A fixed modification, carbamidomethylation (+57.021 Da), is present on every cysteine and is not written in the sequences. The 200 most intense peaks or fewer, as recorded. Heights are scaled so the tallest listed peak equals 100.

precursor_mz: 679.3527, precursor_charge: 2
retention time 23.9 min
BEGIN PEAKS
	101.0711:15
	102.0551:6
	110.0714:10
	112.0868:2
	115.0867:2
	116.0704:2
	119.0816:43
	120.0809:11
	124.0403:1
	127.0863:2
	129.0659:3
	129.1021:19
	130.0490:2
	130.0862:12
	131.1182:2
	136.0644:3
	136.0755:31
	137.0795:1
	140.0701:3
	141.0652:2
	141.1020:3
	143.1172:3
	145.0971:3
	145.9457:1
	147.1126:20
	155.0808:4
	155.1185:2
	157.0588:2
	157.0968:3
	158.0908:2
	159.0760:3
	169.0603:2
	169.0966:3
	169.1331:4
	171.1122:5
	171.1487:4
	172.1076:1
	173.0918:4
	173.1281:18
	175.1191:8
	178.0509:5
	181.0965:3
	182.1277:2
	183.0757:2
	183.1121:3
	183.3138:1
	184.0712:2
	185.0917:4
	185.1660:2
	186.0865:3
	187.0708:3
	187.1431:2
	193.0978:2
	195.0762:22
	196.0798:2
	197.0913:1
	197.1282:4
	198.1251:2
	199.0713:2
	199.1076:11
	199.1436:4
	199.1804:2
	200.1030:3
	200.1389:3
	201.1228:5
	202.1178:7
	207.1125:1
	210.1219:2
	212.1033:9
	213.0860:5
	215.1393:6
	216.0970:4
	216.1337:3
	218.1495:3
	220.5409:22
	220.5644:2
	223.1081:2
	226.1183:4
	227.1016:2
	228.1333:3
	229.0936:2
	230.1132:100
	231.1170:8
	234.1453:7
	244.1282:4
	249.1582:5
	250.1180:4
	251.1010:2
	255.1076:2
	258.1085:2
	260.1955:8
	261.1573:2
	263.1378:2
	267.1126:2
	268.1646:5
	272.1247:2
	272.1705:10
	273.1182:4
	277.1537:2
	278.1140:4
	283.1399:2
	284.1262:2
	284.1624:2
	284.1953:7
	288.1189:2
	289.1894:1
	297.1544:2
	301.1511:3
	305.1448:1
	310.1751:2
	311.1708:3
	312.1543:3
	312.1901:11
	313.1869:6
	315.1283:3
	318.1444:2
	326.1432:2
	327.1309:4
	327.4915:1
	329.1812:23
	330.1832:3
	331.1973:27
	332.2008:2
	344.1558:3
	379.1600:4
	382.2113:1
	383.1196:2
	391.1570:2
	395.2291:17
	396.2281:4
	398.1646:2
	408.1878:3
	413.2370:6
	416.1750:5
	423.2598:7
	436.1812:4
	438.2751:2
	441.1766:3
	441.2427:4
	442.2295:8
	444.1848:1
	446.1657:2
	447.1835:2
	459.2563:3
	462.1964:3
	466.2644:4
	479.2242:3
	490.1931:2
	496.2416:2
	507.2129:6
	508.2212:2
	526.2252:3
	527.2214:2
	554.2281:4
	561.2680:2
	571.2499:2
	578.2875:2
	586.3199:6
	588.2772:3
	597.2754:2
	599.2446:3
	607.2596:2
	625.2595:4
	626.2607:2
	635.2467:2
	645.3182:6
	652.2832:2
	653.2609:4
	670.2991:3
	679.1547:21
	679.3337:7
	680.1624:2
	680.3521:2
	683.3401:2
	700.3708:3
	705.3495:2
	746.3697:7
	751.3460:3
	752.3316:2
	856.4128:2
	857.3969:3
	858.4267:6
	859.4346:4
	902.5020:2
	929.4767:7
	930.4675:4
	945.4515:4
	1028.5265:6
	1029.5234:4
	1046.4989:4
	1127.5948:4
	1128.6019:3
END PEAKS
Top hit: (fo)-VALTAQTGEQPSK (fairly confident)
PTMs: formylation on the N-terminus; Matched intensity: 24%; Bond coverage: 9 of 12; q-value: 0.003; Neutral mass: 1356.691 Da; Stretches of unproven order: V1-A2, A5-Q6, G8-E9
Peaks accounted for:
immonium Q: 101.07
immonium E: 102.06
y1-H2O: 129.10
y1-NH3: 130.09
y1: 147.11
a2: 171.11
b2-H2O: 181.10
b2: 199.11
y2-H2O: 216.13
y2: 234.15
TAQ-H2O internal: 283.14
a3: 284.20
TGE internal: 288.12
TAQ internal: 301.15
b3: 312.19
y3-H2O: 313.19
GEQ internal: 315.13
y3: 331.20
y3 iso1: 332.20
b4-H2O: 395.23
b4: 413.24
QTGE internal: 416.18
y4-H2O: 441.24
y4-NH3: 442.23
y4: 459.26
b5-H2O: 466.26
y6: 645.32
y7: 746.37
y8-H2O: 856.41
y8-NH3: 857.40
y9: 945.45
y10: 1046.50

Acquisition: Digestion protease: trypsin. Instrument and fragmentation method: Q Exactive HF, HCD.